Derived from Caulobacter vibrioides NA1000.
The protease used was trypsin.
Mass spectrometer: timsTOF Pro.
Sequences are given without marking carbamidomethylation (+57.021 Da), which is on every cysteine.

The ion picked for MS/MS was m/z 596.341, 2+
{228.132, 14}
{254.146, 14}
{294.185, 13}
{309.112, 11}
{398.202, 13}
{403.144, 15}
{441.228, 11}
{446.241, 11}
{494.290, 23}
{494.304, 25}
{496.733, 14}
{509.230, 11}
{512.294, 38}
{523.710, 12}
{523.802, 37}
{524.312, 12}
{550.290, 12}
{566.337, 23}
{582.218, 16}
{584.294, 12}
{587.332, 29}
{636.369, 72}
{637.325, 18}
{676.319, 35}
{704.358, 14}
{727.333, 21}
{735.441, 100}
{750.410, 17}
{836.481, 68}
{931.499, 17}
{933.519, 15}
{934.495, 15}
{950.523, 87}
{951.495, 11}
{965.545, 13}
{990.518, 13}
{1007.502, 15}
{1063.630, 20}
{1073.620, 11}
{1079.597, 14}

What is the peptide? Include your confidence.
GAINTVAASLFK (0.99)

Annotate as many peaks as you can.
y2	294.185
y4	494.304
y10-NH3++	523.802
precursor-H2O++	587.332
y6	636.369
y7	735.441
y8	836.481
y9-NH3	933.519
y9	950.523
y10	1063.630

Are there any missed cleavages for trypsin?
Zero.

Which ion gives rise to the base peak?
Peak at m/z 735.441, assigned y7: the last 7 residues (VAASLFK), charge 1+.